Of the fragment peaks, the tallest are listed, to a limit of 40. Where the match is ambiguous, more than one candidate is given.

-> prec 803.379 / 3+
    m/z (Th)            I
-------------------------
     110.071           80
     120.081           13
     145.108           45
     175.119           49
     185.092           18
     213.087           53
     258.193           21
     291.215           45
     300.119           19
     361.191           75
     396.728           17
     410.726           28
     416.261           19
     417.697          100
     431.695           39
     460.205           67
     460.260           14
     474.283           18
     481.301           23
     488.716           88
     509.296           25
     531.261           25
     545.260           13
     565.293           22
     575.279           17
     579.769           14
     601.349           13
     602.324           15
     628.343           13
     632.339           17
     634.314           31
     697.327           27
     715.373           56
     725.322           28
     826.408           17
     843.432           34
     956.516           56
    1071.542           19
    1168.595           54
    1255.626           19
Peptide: [iTRAQ4plex]-IFC[Carbamidomethyl]C[Carbamidomethyl]HGGLSPDLQSM[Oxidation]EQIR, probability 0.99
Bond coverage: 9 of 18
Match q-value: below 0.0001
Observed mass: 2407.115 Da
Peaks accounted for:
110.071	imm. H
120.081	imm. F
145.108	intact tag
175.119	y1
258.193	b1
300.119	int SPD
416.261	y3
431.695	b5(2+)
460.205	b6(2+)
488.716	b7(2+)
545.260	b8(2+)
565.293	b3
579.769	b9-18(2+)
628.343	y5-64
697.327	a4
715.373	y6-64
725.322	b4
843.432	y7-64
956.516	y8-64
1071.542	y9-64
1168.595	y10-64
1255.626	y11-64

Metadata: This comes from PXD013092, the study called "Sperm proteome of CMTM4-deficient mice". The sample material stems from Mus musculus. The peptides come from proteins digested with trypsin. Instrument | Q Exactive.